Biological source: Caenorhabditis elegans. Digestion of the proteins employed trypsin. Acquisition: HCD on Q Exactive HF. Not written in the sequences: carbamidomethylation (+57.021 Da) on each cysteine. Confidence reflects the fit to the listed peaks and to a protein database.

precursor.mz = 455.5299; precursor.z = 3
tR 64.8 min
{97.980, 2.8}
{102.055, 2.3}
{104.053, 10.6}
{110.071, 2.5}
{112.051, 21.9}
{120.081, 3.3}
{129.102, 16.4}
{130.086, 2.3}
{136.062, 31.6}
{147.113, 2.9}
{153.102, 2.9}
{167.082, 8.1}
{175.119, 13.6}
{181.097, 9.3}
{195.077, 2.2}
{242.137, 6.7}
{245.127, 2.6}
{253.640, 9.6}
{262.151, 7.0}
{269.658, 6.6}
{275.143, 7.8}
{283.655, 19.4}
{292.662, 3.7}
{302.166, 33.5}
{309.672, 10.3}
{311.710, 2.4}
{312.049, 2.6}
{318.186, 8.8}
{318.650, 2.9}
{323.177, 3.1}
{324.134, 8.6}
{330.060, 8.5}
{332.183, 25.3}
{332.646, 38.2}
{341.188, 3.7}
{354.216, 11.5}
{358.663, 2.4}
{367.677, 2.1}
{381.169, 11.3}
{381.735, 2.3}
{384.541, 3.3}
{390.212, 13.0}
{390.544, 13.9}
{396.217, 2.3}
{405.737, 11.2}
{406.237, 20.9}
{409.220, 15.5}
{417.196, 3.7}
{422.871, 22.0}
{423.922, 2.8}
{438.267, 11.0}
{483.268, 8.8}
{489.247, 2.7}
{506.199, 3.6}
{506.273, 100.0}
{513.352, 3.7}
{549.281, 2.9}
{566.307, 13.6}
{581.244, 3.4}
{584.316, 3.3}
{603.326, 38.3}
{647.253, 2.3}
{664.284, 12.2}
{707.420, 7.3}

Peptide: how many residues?
Residues: 10.

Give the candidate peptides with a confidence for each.
- KRS(+79.97)ET(+79.97)PPFSR: 0.99

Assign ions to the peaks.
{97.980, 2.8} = unassigned
{102.055, 2.3} = Imm-E
{104.053, 10.6} = unassigned
{110.071, 2.5} = unassigned
{112.051, 21.9} = unassigned
{120.081, 3.3} = Imm-F
{129.102, 16.4} = unassigned
{130.086, 2.3} = unassigned
{136.062, 31.6} = unassigned
{147.113, 2.9} = unassigned
{153.102, 2.9} = unassigned
{167.082, 8.1} = unassigned
{175.119, 13.6} = y1
{181.097, 9.3} = unassigned
{195.077, 2.2} = unassigned
{242.137, 6.7} = b4-H3PO4 2+
{245.127, 2.6} = y2-NH3
{253.640, 9.6} = y4 2+
{262.151, 7.0} = y2
{269.658, 6.6} = unassigned
{275.143, 7.8} = unassigned
{283.655, 19.4} = unassigned
{292.662, 3.7} = unassigned
{302.166, 33.5} = y5 2+
{309.672, 10.3} = unassigned
{311.710, 2.4} = unassigned
{312.049, 2.6} = unassigned
{318.186, 8.8} = unassigned
{318.650, 2.9} = unassigned
{323.177, 3.1} = unassigned
{324.134, 8.6} = unassigned
{330.060, 8.5} = unassigned
{332.183, 25.3} = unassigned
{332.646, 38.2} = b5-H3PO4 2+
{341.188, 3.7} = unassigned
{354.216, 11.5} = unassigned
{358.663, 2.4} = unassigned
{367.677, 2.1} = unassigned
{381.169, 11.3} = b6-H3PO4 2+
{381.735, 2.3} = unassigned
{384.541, 3.3} = unassigned
{390.212, 13.0} = unassigned
{390.544, 13.9} = unassigned
{396.217, 2.3} = unassigned
{405.737, 11.2} = unassigned
{406.237, 20.9} = unassigned
{409.220, 15.5} = y3
{417.196, 3.7} = unassigned
{422.871, 22.0} = prec-H3PO4 3+
{423.922, 2.8} = unassigned
{438.267, 11.0} = unassigned
{483.268, 8.8} = b4-H3PO4
{489.247, 2.7} = y4-NH3
{506.199, 3.6} = unassigned
{506.273, 100.0} = y4
{513.352, 3.7} = unassigned
{549.281, 2.9} = unassigned
{566.307, 13.6} = unassigned
{581.244, 3.4} = b4
{584.316, 3.3} = unassigned
{603.326, 38.3} = y5
{647.253, 2.3} = unassigned
{664.284, 12.2} = b5-H3PO4
{707.420, 7.3} = unassigned